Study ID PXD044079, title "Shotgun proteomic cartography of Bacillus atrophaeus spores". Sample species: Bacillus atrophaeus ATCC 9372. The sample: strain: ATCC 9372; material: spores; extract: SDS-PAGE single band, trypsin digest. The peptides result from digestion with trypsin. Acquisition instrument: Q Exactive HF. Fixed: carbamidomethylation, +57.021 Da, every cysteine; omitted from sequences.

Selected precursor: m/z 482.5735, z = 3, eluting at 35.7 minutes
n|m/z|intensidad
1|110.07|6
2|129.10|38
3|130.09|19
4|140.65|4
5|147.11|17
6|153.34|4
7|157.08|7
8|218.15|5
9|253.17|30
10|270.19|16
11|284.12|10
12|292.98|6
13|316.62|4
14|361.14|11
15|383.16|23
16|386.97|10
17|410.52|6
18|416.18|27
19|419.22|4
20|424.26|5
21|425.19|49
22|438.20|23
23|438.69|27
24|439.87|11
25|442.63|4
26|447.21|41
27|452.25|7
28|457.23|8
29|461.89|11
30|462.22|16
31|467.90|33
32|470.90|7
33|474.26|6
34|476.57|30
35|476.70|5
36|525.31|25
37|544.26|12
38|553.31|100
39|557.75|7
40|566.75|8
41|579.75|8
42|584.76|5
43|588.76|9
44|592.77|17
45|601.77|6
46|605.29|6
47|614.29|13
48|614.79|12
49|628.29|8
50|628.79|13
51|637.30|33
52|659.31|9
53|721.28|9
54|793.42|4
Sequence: LRPGEPPTVENAK with a calcium ion in place of two protons (+37.947 Da); the site is not settled, 0.40
Fragment annotation: y(1) at 147.11; y(2) at 218.15; y(8)²⁺ at 447.21; y(11)²⁺ at 588.76; b(2) at 270.19; b(4) at 424.26; b(5) at 553.31; b(11)²⁺ at 614.79; y(1)-H2O at 129.10; y(1)-NH3 at 130.09; y(8)-H2O²⁺ at 438.20; y(8)-NH3²⁺ at 438.69; y(11)-H2O²⁺ at 579.75; b(2)-NH3 at 253.17; a(5) at 525.31; precursor-H2O³⁺ at 476.57; int PGE at 284.12